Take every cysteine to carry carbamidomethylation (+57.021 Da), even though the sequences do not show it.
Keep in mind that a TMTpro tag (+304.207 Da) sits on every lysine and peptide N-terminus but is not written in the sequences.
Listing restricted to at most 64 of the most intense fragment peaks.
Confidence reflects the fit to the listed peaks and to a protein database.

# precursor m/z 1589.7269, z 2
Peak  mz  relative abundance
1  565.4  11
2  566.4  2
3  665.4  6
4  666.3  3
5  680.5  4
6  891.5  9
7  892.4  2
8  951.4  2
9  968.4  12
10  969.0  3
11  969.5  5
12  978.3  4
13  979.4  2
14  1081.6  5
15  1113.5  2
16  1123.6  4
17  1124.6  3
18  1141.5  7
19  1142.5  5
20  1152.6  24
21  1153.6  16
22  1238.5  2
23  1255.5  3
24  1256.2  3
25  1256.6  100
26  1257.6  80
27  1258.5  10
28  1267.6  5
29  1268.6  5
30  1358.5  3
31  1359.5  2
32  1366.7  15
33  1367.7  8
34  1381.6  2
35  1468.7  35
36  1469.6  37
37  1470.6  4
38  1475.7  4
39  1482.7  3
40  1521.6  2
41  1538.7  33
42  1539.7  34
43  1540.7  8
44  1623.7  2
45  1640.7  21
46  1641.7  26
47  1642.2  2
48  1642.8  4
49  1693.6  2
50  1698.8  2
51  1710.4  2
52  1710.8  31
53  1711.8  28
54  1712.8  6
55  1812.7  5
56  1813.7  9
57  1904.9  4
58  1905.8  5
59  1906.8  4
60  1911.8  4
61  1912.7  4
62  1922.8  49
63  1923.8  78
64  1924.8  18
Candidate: LSCPESYDPDGDGDVDAICQDGGK - confident
PTMs: only the fixed ones | Formula: C119[13C]14H206N30[15N]4O51S2 | Mass error: +0.9 ppm | Bonds covered: 14 of 23 | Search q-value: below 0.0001 | Protein's organism: Streptomyces formicae
Fragment assignments: y3 565.4, y4 680.5, y6 968.4, y7 1081.6, y8 1152.6, y9 1267.6, y10 1366.7, y12 1538.7, y14 1710.8, y16 1922.8, b3 665.4, b5 891.5, b6 978.3, b7 1141.5, b8 1256.6, b10 1468.7, b12 1640.7, b14 1812.7, b15 1911.8, y6-17 951.4, y12-17 1521.6, y16-18 1904.9, y16-17 1905.8, b7-18 1123.6, b8-18 1238.5, a7 1113.5, y3 M+1 566.4, b3 M+1 666.3, b5 M+1 892.4, b6 M+1 979.4, b7 M+1 1142.5, y8 M+1 1153.6, b8 M+1 1257.6, y10 M+1 1367.7, b10 M+1 1469.6, y12 M+1 1539.7, y14 M+1 1711.8, y16-17 M+1 1906.8, b15 M+1 1912.7

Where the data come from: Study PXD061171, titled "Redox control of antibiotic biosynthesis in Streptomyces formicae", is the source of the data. The sample was sourced from Streptomyces formicae. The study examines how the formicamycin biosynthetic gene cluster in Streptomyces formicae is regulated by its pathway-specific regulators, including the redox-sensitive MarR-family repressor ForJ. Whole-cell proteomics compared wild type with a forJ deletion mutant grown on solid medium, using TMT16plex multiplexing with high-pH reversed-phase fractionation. Sample conditions: material: whole-cell biomass; medium: SFM agar; time: 5 days growth. Protease used: trypsin. For these measurements the instrument was Orbitrap Eclipse and fragmentation was done by CID. The fragment scans are low resolution (about ±0.5 m/z).